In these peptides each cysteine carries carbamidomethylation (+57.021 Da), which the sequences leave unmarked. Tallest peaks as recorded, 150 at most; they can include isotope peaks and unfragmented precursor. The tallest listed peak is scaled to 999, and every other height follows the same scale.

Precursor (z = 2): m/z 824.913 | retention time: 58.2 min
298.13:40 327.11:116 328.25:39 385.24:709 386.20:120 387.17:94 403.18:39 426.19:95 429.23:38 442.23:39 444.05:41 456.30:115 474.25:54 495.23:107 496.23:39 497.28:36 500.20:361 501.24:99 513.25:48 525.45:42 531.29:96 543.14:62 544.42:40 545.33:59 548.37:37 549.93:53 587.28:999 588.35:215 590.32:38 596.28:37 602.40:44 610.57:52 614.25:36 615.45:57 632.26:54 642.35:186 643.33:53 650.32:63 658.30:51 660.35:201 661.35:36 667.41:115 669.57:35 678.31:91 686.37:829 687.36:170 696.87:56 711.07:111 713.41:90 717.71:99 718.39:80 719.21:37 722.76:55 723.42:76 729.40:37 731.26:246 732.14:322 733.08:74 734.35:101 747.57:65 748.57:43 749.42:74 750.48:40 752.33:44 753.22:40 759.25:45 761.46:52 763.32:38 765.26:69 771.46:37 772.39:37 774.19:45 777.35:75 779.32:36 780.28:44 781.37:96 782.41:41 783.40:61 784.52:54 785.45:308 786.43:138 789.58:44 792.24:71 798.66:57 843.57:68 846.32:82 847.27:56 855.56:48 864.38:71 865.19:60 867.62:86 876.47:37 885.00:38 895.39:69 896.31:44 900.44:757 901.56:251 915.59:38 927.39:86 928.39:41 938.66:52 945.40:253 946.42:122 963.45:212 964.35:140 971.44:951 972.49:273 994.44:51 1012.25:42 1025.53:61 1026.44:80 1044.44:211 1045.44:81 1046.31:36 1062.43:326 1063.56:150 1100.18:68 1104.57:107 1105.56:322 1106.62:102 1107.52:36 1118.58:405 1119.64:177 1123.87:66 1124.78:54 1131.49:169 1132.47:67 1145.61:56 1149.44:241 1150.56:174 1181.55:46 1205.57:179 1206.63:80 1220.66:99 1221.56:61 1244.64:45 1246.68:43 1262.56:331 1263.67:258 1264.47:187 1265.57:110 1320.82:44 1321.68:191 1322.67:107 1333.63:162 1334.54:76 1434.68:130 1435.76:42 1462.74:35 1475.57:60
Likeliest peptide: SVEAGSFADVVSDPLR - confident
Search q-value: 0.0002; From protein: Protein disulfide isomerase (TCDM_08446, V5ASA4); Protein positions: 156-171; Taxon: Trypanosoma cruzi; Measured neutral mass: 1647.811 Da
Fragment assignments: b3-H2O 298.13 | y3 385.24 | y3 isotope 386.20 | b4 387.17 | b5-H2O 426.19 | y4 500.20 | y4 isotope 501.24 | b6-H2O 513.25 | b6 531.29 | y5 587.28 | y5 isotope 588.35 | a7 650.32 | b7-H2O 660.35 | b7-H2O isotope 661.35 | y13++ 667.41 | b7 678.31 | y6 686.37 | y6 isotope 687.36 | b8-H2O 731.26 | y14++ 732.14 | b8 749.42 | b8 isotope 750.48 | y15++ 781.37 | y7 785.45 | y7 isotope 786.43 | b9-H2O 846.32 | b9-H2O isotope 847.27 | b9 864.38 | y8 900.44 | y8 isotope 901.56 | b10-H2O 945.40 | b10-H2O isotope 946.42 | b10 963.45 | b10 isotope 964.35 | y9 971.44 | y9 isotope 972.49 | b11-H2O 1044.44 | b11-H2O isotope 1045.44 | b11 1062.43 | b11 isotope 1063.56 | y10 1118.58 | y10 isotope 1119.64 | b12-H2O 1131.49 | b12-H2O isotope 1132.47 | b12 1149.44 | b12 isotope 1150.56 | y11 1205.57 | y11 isotope 1206.63 | y12-H2O 1244.64 | y12 1262.56 | y12 isotope 1263.67 | y13 1333.63 | y13 isotope 1334.54 | y14 1462.74

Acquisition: The sample is from Trypanosoma cruzi Dm28c. Affinity-purified proteins were run into 4–12% NuPAGE gel, silver-stained, excised and digested in-gel with trypsin; peptides were analysed by nano LC-MS/MS on C18 with an Orbitrap (data-dependent CID). Experimental condition: strain: Dm28c; genotype: wild type. Digested with trypsin. Tandem mass spectra were obtained on LTQ Orbitrap XL ETD. Expect fragment mass errors of up to 0.5 m/z.